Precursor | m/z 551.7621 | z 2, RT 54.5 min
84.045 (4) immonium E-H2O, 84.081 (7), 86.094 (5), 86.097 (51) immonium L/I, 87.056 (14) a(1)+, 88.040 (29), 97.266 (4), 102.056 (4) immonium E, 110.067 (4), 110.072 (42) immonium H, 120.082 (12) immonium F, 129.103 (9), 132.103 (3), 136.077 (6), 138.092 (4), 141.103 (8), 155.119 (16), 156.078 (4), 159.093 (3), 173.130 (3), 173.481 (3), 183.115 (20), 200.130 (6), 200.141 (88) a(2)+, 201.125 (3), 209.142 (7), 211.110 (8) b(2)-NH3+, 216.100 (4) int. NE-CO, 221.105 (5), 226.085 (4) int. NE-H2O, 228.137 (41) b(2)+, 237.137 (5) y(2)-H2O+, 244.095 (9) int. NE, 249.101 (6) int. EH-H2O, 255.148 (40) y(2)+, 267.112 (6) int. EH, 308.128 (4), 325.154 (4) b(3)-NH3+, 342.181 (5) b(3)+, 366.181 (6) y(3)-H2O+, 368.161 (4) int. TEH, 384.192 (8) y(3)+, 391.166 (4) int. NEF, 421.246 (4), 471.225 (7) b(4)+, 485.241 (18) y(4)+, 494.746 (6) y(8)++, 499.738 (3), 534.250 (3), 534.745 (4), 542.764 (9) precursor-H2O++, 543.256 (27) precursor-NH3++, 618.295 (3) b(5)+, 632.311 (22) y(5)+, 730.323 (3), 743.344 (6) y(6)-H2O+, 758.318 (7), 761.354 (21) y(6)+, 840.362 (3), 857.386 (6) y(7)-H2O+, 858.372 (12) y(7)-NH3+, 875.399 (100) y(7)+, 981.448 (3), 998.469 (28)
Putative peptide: NLNEFTEHV - near certain, 99%
Molecular formula: C48H71N13O17
Calculated mass: 1101.5091 Da
Mass error: +0.5 ppm
Explained intensity: 74%
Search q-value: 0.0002
From protein: Zinc fingers and homeoboxes protein 2 (ZHX2, Q9Y6X8)
Position in protein: 89-97
Species: Homo sapiens
Measured neutral mass: 1101.510 Da
Residues whose order the peaks leave open: H8-V9

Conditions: The biological material was derived from Homo sapiens. Digestion enzyme: none used. Peptides were fragmented with HCD and the spectra were recorded on Orbitrap Fusion.